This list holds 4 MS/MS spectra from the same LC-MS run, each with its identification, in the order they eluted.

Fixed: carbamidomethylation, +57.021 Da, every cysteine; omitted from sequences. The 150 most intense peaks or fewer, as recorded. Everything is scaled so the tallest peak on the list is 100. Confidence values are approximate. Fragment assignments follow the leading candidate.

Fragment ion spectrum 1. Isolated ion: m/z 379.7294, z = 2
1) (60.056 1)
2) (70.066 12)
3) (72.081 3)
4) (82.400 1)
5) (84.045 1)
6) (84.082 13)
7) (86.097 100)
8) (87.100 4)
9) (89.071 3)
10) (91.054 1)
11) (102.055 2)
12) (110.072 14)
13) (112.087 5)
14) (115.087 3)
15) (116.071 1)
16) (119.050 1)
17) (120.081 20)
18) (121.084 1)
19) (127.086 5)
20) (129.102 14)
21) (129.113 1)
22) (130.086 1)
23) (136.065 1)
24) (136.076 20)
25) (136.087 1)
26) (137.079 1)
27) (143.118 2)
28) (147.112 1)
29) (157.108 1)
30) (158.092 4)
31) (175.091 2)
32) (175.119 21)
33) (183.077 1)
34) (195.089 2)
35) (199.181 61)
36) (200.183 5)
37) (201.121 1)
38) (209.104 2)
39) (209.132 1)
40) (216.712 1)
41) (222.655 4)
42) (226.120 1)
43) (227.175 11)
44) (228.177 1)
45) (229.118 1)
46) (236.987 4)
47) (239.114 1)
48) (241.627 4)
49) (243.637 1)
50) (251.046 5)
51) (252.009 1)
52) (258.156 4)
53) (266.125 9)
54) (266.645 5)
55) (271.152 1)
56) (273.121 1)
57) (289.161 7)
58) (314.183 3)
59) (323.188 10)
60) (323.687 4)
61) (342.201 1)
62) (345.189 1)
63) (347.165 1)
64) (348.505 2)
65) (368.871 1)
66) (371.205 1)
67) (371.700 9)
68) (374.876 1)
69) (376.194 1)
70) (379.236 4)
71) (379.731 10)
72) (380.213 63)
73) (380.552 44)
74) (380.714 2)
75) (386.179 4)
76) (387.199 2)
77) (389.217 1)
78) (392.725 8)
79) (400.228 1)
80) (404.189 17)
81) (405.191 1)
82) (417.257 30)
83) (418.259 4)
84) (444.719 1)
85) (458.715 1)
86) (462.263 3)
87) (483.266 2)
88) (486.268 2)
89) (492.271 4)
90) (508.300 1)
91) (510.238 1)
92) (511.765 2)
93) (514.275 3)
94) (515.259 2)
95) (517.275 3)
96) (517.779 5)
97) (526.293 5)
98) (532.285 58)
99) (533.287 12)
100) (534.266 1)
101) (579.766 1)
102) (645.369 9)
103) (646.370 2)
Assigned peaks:
y1 147.11
y4 417.26
y4^2 209.13
y5 532.29
y5^2 266.65
y6 645.37
y6^2 323.19
b2 227.18
b3 342.20
y1-H2O 129.10
y1-NH3 130.09
y4-NH3 400.23
y5-H2O 514.28
y5-NH3 515.26
y6-H2O^2 314.18
a2 199.18
prec^2 379.73
LD-CO internal 201.12
LD internal 229.12
GGR internal 271.15
DGGR internal 386.18
imm(K-NH3) 84.08
imm(L/I) 86.10
imm(R-NH3) 112.09
imm(R) 129.11
imm(L/I) iso1 87.10
a2 iso1 200.18
b2 iso1 228.18
y6^2 iso1 323.69
y4 iso1 418.26
y5 iso1 533.29
y6 iso1 646.37
Suggested sequence: LLDGGRK [firm, 98%]
Modifications: none
Elemental formula: C32H59N11O10
Precursor mass error: -0.5 ppm
Taxon: Frankia alni

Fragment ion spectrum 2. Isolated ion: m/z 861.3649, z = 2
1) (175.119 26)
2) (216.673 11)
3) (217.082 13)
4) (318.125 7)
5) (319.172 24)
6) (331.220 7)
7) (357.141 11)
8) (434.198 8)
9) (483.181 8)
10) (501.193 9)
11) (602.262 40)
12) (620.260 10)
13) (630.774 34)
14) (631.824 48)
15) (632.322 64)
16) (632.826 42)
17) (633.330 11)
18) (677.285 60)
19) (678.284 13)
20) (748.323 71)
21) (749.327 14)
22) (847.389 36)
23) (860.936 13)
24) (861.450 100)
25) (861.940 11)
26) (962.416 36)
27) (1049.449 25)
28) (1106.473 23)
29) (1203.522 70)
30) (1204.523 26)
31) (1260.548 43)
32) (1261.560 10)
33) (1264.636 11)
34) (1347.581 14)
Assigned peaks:
y1 175.12
y3 319.17
y4 434.20
y6 620.26
y7 677.29
y8 748.32
y9 847.39
y10 962.42
y11 1049.45
y12 1106.47
y13 1203.52
y13^2 602.26
y14 1260.55
y14^2 630.77
y15 1347.58
b2 217.08
b3 318.13
b4-H2O 357.14
b6-H2O 501.19
y7 iso1 678.28
y8 iso1 749.33
y13 iso1 1204.52
y14 iso1 1261.56
Suggested sequence: TDTGSGPGSDVAGGEDSGR [firm, 99%]
Modifications: none
Elemental formula: C65H104N22O33
Precursor mass error: +0.9 ppm
Taxon: Frankia alni

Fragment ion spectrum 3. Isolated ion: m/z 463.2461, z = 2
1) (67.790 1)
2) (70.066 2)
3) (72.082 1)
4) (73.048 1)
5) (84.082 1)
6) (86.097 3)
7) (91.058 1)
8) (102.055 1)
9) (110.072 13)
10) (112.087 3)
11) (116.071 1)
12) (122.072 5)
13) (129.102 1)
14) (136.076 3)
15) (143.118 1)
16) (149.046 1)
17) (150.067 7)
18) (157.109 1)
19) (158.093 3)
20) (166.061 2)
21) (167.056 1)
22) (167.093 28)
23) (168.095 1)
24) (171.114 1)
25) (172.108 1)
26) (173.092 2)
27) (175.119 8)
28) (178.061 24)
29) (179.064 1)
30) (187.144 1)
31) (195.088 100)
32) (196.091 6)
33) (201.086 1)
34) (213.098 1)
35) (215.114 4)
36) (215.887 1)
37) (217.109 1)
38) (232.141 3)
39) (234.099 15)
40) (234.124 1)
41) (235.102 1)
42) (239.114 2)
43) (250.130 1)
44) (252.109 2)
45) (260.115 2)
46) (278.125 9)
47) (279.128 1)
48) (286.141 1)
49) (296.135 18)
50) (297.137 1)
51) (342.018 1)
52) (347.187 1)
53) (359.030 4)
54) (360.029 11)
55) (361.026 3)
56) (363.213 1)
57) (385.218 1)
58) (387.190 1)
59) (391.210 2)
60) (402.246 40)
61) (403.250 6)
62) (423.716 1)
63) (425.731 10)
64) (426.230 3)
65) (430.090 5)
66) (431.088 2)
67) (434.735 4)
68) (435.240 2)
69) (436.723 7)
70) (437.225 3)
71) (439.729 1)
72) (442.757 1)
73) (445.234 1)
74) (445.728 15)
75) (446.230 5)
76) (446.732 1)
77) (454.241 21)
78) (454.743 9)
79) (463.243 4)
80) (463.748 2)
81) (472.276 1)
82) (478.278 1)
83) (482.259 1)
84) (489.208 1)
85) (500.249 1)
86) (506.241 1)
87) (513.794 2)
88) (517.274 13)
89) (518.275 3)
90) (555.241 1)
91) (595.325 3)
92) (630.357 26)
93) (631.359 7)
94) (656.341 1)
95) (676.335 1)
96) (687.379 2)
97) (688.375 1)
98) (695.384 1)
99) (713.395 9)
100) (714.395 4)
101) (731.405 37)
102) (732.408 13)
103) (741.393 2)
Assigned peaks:
y1 175.12
y2 232.14
y4 402.25
y5 517.27
y6 630.36
y7 731.41
y8^2 434.74
b2 195.09
b3 296.14
y1-H2O 157.11
y1-NH3 158.09
y2-NH3 215.11
y4-NH3 385.22
y5-NH3 500.25
y7-H2O 713.40
y8-H2O^2 425.73
b3-H2O 278.13
b4-H2O 391.21
b5-H2O 506.24
b7-H2O 676.34
a2 167.09
prec-H2O^2 454.24
prec^2 463.24
GL-CO internal 143.12
GL internal 171.11
HT internal 239.11
LDG internal 286.14
TLDG internal 387.19
imm(L/I) 86.10
imm(H) 110.07
imm(R-NH3) 112.09
a2 iso1 168.10
b2 iso1 196.09
b3-H2O iso1 279.13
b3 iso1 297.14
y4 iso1 403.25
y8-H2O^2 iso1 426.23
y8^2 iso1 435.24
prec-H2O^2 iso1 454.74
prec^2 iso1 463.75
y5 iso1 518.28
y6 iso1 631.36
y7-H2O iso1 714.40
y7 iso1 732.41
Suggested sequence: GHTLDGLGR [firm, 99%]
Modifications: none
Elemental formula: C38H64N14O13
Precursor mass error: -0.1 ppm
Taxon: Frankia alni

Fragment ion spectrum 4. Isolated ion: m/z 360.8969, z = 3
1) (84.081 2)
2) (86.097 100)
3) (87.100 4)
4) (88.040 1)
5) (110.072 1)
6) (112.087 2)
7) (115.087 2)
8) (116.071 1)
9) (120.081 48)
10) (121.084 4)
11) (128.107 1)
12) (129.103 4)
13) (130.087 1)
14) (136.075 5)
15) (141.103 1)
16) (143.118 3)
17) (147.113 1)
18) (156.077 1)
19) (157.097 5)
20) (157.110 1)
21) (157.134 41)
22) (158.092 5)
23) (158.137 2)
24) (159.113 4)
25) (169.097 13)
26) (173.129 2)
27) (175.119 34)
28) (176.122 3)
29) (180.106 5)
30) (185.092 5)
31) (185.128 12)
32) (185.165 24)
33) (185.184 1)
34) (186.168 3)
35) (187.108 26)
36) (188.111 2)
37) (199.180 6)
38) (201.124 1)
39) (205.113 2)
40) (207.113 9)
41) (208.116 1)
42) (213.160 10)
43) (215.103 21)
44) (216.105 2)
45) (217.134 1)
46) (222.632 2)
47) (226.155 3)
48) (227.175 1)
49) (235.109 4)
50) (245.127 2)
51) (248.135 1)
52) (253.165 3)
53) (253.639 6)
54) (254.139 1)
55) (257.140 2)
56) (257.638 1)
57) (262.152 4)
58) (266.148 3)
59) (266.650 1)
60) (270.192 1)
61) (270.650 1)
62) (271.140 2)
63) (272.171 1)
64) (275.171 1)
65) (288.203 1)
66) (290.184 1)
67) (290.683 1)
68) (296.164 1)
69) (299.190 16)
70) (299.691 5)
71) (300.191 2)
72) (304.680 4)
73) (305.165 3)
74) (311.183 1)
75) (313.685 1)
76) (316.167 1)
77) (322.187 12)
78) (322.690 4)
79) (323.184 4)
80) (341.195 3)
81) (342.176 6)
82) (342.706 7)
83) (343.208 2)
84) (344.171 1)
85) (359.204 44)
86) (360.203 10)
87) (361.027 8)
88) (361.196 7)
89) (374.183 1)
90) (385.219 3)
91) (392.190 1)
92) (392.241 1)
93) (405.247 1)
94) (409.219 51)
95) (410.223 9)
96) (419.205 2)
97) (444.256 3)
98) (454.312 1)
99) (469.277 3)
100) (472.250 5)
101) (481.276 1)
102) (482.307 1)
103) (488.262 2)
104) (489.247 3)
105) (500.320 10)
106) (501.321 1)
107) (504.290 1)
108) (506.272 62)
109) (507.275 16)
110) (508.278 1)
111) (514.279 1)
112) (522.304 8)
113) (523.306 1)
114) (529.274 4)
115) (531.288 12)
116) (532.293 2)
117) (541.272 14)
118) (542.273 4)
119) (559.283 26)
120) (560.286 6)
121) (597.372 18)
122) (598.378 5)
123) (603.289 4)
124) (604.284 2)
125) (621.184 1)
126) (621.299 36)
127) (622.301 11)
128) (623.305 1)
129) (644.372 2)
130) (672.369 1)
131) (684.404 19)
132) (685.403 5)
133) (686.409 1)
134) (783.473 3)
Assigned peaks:
y1 147.11
y3 275.17
y5 500.32
y6 597.37
y6^2 299.19
y7 684.40
y7^2 342.71
y8 783.47
y8^2 392.24
b2 185.13
y1-H2O 129.10
y1-NH3 130.09
y2-NH3 187.11
a2 157.13
IVS internal 300.19
imm(K-NH3) 84.08
imm(L/I) 86.10
imm(L/I) iso1 87.10
a2 iso1 158.14
y2-NH3 iso1 188.11
y6^2 iso1 299.69
y7^2 iso1 343.21
y5 iso1 501.32
y6 iso1 598.38
y7 iso1 685.40
y7 iso2 686.41
Suggested sequence: ALIVSPPKAGK [firm, 99%]
Modifications: none
Elemental formula: C50H89N13O13
Precursor mass error: -1.3 ppm
Taxon: Frankia alni
Probable co-eluting peptide: LRDSSLSFR [z=3] - y1 175.12, b2 270.19, y2 322.19, b3 385.22, y3 409.22, b4 472.25, y4 522.30, b5 559.28, b6 672.37

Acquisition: The biological source of the sample is Frankia alni ACN14a. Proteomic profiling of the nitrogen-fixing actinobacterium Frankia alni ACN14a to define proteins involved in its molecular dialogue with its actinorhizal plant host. Sample details: strain: ACN14a. The digesting enzyme was trypsin. MS used: Q Exactive.